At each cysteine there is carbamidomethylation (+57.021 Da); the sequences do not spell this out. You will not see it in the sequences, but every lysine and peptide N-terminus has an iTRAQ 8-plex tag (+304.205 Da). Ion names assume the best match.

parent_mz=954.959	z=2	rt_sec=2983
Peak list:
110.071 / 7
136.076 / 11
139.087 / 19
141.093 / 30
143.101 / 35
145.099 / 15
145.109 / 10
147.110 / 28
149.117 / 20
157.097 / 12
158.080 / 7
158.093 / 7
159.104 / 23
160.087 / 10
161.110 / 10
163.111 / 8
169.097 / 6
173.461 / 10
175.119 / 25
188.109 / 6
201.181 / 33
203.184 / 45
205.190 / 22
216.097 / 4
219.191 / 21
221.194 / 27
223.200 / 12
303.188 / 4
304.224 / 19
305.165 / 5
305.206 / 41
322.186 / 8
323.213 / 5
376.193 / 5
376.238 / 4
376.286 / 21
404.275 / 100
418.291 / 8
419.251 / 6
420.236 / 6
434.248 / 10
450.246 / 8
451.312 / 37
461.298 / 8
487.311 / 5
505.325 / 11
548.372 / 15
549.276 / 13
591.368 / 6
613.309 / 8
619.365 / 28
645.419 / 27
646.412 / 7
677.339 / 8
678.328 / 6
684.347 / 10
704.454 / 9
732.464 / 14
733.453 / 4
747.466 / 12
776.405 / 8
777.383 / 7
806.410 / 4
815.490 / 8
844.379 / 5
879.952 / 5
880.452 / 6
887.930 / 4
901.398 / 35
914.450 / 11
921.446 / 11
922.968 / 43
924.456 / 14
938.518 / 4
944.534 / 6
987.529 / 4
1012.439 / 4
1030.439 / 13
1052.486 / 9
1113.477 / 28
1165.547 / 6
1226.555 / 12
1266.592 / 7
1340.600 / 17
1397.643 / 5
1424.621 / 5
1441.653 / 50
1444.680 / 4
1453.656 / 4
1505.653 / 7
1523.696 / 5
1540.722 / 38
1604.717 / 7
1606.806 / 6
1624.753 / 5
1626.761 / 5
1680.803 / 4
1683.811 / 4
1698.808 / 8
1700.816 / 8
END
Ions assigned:
  136.076 Imm-Y
  158.093 y1-NH3
  175.119 y1
  305.165 y2-NH3
  322.186 y2
  376.286 a1
  404.275 b1
  450.246 y3
  487.311 b2-H2O
  505.325 b2
  591.368 a3
  613.309 y4
  619.365 b3
  684.347 y5
  732.464 b4
  815.490 b5-CH4SO
  844.379 y6
  901.398 y7
  922.968 precursor-CH4SO++
  944.534 b6-CH4SO
  1012.439 y8-H2O
  1030.439 y8
  1113.477 y9-CH4SO
  1226.555 y10-CH4SO
  1340.600 y11-CH4SO
  1441.653 b10-H2O
  1505.653 y12
Call: VTNLM(ox)EGCAYQFR, 0.99
Calculated monoisotopic mass: 1907.9177 Da
Measured neutral mass: 1907.903 Da
Residues whose order the peaks leave open: none

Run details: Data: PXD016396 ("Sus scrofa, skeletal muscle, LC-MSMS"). The biological material was derived from Sus scrofa domesticus. Weaned piglets were fed a control diet (1.31% lysine), a lysine-deficient diet (0.83%), or a lysine-deficient diet followed by rescue with the control level, to test whether satellite cells and the mTORC1 pathway mediate lysine-driven muscle growth. Longissimus dorsi muscle from day 28 was analysed by 8-plex iTRAQ proteomics, with the three diet groups multiplexed in each run. Sample details: run type: fraction series; strain: Duroc x Landrace x Large White crossbred; material: longissimus dorsi skeletal muscle; multiplexed diets: control (1.31% lysine), lysine deficiency (0.83% lysine), lysine rescue, pooled reference; fraction: 8. Protein cleavage by trypsin. Instrument = Orbitrap Fusion; fragmentation = HCD.